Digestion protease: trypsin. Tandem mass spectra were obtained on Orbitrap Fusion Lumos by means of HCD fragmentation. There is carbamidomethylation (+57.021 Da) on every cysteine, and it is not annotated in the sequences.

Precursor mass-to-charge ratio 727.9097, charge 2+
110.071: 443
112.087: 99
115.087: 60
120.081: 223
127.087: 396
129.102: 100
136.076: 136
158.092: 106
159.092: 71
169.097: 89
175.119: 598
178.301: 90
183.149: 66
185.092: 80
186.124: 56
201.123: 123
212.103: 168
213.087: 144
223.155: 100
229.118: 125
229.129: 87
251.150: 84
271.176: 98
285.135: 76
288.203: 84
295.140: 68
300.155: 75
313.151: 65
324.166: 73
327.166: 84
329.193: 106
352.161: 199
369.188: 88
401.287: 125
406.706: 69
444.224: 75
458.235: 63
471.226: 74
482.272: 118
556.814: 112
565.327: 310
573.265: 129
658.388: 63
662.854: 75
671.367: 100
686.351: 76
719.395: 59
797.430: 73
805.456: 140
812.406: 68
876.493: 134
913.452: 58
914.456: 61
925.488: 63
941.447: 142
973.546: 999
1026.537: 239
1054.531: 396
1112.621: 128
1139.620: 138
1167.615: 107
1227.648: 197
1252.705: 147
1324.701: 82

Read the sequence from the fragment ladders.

The 2+ precursor at m/z 727.9097 corresponds to a neutral mass of 1453.805 Da.

For the y series, read from the C-terminus and start from water plus a proton (19.018):
y1 175.119: +156.101 = R
y2 288.203: +113.084 = L/I
y3 401.287: +113.084 = L/I
y5 658.388: +257.101 = possibly A + W, or C(+57.02) + P, or E + Q (order not shown)
y6 805.456: +147.068 = F
y7 876.493: +71.037 = A
y8 973.546: +97.053 = P
End of the y ladder to MH+: 481.27 = unidentified residues

From a start of one proton (1.007), the b ions read from the N-terminal end:
b 482.272: +481.265 = unidentified residues
b 797.430: +315.158 = unidentified residues
b 925.488: +128.058 = Q
b 1054.531: +129.043 = E
b 1167.615: +113.084 = L/I
Delta (MH+ - H2O - last b): 269.19 = possibly L/I + R (order not shown)

Sequence with mass gaps: [gap 481.265]PAFQELLR. Read L as L or I.

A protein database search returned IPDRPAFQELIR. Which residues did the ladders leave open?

Gap 481.265 -> IPDR (481.265)
The peptide's calculated mass is 1453.804 Da.

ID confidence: almost certain
Peak labels: 973.546 = y8 | 175.119 = y1 | 1054.531 = b9 | 565.327 = y9++ | 1026.537 = a9 | 120.081 = F immonium | 1227.648 = y10-NH3 | 213.087 = PD internal | 805.456 = y6 | 1139.620 = a10 | 876.493 = y7 | 573.265 = PAFQE internal | 1112.621 = y9-NH3 | 401.287 = y3 | 482.272 = b4 | 556.814 = y9-NH3++ | 1167.615 = b10 | 158.092 = y1-NH3 | 671.367 = y11++ | 112.087 = R-NH3 immonium | 271.176 = y2-NH3 | 169.097 = PA internal | 369.188 = PDR internal | 288.203 = y2 | 1324.701 = y11-NH3 | 185.092 = PD-CO internal | 686.351 = PAFQEL internal | 662.854 = y11-NH3++ | 444.224 = PAFQ internal | 797.430 = b7 | 183.149 = a2 | 658.388 = y5 | 925.488 = b8 | 719.395 = p-NH3++